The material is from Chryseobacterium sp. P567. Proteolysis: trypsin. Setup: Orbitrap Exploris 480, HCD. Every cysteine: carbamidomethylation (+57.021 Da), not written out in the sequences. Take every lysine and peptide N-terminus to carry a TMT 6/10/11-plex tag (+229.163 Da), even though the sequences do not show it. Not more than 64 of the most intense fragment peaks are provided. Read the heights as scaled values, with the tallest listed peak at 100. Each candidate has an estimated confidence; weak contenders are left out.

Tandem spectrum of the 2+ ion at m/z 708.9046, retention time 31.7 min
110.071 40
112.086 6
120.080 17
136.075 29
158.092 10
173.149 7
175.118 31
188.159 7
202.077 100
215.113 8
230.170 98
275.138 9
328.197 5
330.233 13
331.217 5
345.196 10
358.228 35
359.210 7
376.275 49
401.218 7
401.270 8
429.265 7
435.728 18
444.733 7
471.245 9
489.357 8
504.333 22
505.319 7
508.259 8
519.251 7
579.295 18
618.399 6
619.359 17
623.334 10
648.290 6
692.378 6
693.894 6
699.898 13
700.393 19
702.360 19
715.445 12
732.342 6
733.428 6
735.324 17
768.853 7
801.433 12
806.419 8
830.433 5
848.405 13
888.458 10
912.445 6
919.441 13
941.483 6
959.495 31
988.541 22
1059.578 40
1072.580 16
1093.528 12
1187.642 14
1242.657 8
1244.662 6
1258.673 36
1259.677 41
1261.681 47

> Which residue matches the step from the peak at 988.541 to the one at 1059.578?
The residue mass of alanine (A) is 71.037, which matches the gap of 71.037.

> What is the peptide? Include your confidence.
QAGSEVSALLGR - 0.99

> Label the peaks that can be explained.
m/z 112.086: R-NH3 immonium
m/z 158.092: y1-NH3+
m/z 175.118: y1+
m/z 215.113: y2-NH3+
m/z 230.170: cleaved tag
m/z 328.197: y3-NH3+
m/z 330.233: a1+
m/z 358.228: b1+
m/z 401.270: a2+
m/z 429.265: b2+
m/z 699.898: prec-H2O++
m/z 700.393: prec-NH3++
m/z 702.360: b5+
m/z 715.445: y7+
m/z 801.433: b6+
m/z 888.458: b7+
m/z 941.483: b8-H2O+
m/z 959.495: b8+
m/z 988.541: y10+
m/z 1059.578: y11+
m/z 1072.580: b9+

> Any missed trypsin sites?
Count: 0.

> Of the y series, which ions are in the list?
y1, y7, y10 and y11.

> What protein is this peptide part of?
ATP synthase subunit beta (atpD, A0A1Z3W0T5, Chryseobacterium indologenes), residues 287 to 298 (shared; other genes: 2).